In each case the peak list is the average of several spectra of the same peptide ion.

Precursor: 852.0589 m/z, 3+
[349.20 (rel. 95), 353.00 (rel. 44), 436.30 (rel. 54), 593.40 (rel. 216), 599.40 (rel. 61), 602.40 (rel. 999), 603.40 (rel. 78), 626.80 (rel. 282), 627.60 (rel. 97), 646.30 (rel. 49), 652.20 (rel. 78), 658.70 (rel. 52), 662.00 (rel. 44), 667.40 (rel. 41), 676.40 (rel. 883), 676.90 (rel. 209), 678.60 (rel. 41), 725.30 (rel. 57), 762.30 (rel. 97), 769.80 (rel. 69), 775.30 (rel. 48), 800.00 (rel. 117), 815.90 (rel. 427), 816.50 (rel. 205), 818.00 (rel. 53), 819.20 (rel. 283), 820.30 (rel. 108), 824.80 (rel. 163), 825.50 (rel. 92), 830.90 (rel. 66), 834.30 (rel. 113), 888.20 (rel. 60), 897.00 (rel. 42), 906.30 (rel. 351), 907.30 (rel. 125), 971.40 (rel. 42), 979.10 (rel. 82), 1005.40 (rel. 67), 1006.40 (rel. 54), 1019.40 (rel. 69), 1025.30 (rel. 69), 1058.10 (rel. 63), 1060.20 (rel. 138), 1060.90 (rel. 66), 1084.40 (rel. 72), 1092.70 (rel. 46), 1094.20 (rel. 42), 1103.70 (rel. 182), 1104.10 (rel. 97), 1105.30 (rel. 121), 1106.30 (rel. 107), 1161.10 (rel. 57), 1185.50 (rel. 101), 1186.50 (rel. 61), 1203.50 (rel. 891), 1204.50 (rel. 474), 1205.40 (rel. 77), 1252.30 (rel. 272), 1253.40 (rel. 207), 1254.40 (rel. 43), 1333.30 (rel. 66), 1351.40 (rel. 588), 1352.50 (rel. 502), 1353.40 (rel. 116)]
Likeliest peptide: EAGIQFDESQFVPTVSGYYSDSK
Posterior probability: 99%
Bond coverage: 11 of 22
From protein: sn-glycerol-3-phosphate-binding periplasmic protein UgpB (ugpB, P0AG80)
Position in protein: 110-132
Order not shown by the fragments: E1-F6, D7-Q10, P13-T14, S22-K23
Fragment ions: y(3) at 349.20, y(6) at 762.30, y(7) at 819.20, y(8) at 906.30, y(9) at 1005.40, y(11) at 1203.50, y(11)(2+) at 602.40, b(6) at 646.30, b(10) at 1105.30, b(11) at 1252.30, b(11)(2+) at 626.80, b(12) at 1351.40, b(12)(2+) at 676.40, b(14)(2+) at 775.30, b(15)(2+) at 824.80, b(19)(2+) at 1060.20, b(20)(2+) at 1103.70, b(21)(2+) at 1161.10, y(11)-H2O(2+) at 593.40, y(18)-H2O(2+) at 1019.40, b(4)-H2O at 353.00, b(15)-H2O(2+) at 815.90, y(7) M+1 at 820.30, y(8) M+1 at 907.30, y(9) M+1 at 1006.40, b(11) M+1 at 1253.40, b(12) M+1 at 1352.50

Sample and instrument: The origin of the sample is Escherichia coli. Ions fragmented via CID. Fragments were measured at unit resolution, so match them within 0.5 m/z.